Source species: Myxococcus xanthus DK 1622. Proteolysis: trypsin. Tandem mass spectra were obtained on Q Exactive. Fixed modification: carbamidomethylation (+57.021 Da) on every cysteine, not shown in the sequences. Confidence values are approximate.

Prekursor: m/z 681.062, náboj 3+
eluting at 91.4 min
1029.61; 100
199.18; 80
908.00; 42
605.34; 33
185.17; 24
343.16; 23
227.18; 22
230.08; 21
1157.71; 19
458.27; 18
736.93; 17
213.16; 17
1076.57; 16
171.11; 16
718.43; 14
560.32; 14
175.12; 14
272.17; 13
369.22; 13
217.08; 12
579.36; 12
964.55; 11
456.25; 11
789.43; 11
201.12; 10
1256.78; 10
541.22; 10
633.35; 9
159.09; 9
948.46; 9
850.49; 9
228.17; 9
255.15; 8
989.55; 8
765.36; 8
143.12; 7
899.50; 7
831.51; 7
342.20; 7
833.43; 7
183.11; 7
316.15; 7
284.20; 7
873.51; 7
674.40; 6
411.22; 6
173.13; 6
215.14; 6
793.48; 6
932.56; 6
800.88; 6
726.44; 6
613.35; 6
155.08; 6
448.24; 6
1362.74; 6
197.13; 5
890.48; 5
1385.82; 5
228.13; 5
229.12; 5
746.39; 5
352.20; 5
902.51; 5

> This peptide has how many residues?
Peptide length = 18 residues.

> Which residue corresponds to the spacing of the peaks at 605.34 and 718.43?
The gap comes to 113.09. The residue that fits is leucine or isoleucine (L/I), residue mass 113.08.

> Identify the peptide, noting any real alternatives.
IIDNLSEVKPTLLFSVPR
Posterior probability: 99%

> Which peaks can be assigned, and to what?
173.13 int(LS-CO), 175.12 y(1), 183.11 int(LS-H2O), 197.13 int(VP), 199.18 a(2), 201.12 int(LS), 215.14 int(TL), 217.08 int(SE), 227.18 b(2), 228.13 int(NL), 228.17 int(VK), 229.12 int(ID), 230.08 int(DN), 255.15 y(2)-NH3, 272.17 y(2), 316.15 int(SEV), 342.20 b(3), 343.16 int(IDN), 456.25 b(4), 458.27 y(4), 579.36 y(10)++, 605.34 y(5), 718.43 y(6), 736.93 y(13)++, 793.48 y(14)++, 831.51 y(7), 850.49 y(15)++, 899.50 y(16)-NH3++, 908.00 y(16)++, 932.56 y(8), 964.55 y(17)++, 1029.61 y(9), 1157.71 y(10), 1256.78 y(11), 1385.82 y(12)

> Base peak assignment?
The ion observed at m/z 1029.61 is y(9). It represents the last 9 residues (PTLLFSVPR), charge 1+.

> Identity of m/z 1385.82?
The peak at m/z 1385.82 is y(12): the last 12 residues (EVKPTLLFSVPR), charge 1+.